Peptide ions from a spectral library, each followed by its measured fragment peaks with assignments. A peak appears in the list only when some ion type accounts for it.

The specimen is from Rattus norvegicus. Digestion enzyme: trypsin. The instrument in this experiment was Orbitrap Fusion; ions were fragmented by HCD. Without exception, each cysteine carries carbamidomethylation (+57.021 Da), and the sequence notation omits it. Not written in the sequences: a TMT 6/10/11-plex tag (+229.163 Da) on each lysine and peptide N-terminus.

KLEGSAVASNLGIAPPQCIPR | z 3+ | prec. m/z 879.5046
175.119 ... 8.8 <y1>
226.118 ... 11.6 <internal-PQ>
228.134 ... 6.3 <internal-NL>
230.170 ... 87.0 <cleaved tag>
255.145 ... 9.0 <y2-17>
272.172 ... 18.8 <y2>
323.171 ... 9.9 <internal-PPQ>
385.703 ... 9.7 <y6^2>
386.150 ... 15.4 <internal-PQC>
415.282 ... 15.4 <b3^2>
434.229 ... 9.9 <y7^2>
443.792 ... 11.4 <b4^2>
478.303 ... 8.5 <b5-18^2>
483.202 ... 23.6 <internal-PPQC>
487.308 ... 76.4 <b5^2>
499.233 ... 8.0 <internal-PQCI>
513.820 ... 7.0 <b6-18^2>
522.827 ... 100.0 <b6^2>
545.286 ... 8.5 <y4>
572.361 ... 69.8 <b7^2>
587.428 ... 14.7 <b1>
596.286 ... 16.4 <internal-PPQCI>
607.879 ... 46.0 <b8^2>
642.391 ... 22.7 <b9-18^2>
651.395 ... 18.8 <b9^2>
673.345 ... 6.9 <y5>
699.412 ... 12.2 <b10-18^2>
708.418 ... 19.4 <b10^2>
770.397 ... 19.3 <y6>
829.556 ... 10.1 <b3>
850.425 ... 10.0 <y7-17>
867.450 ... 55.5 <y7>
886.576 ... 5.6 <b4>
938.487 ... 26.2 <y8>
945.612 ... 10.8 <a5>
973.609 ... 13.3 <b5>
1016.651 ... 10.8 <a6>
1044.645 ... 15.3 <b6>
1051.573 ... 7.1 <y9>
1108.592 ... 32.1 <y10>
1143.715 ... 10.3 <b7>
1214.753 ... 5.7 <b8>
1221.676 ... 5.8 <y11>
Match probability: 99%

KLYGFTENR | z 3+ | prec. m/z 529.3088
120.081 ... 23.0 <imm. F>
136.076 ... 13.2 <imm. Y>
158.092 ... 12.0 <y1-17>
175.119 ... 35.1 <y1>
230.170 ... 100.0 <cleaved tag>
272.135 ... 23.0 <y2-17>
289.162 ... 40.4 <y2>
294.218 ... 29.9 <b1^2>
350.760 ... 14.4 <b2^2>
432.292 ... 18.4 <b3^2>
460.803 ... 36.7 <b4^2>
519.252 ... 8.1 <y4>
534.337 ... 24.7 <b5^2>
575.856 ... 9.6 <b6-18^2>
584.860 ... 11.4 <b6^2>
587.428 ... 4.2 <b1>
649.381 ... 4.8 <b7^2>
649.883 ... 5.3 <b7^2+i>
666.320 ... 6.0 <y5>
723.341 ... 17.0 <y6>
886.404 ... 13.7 <y7>
999.487 ... 15.0 <y8>
Match probability: 99%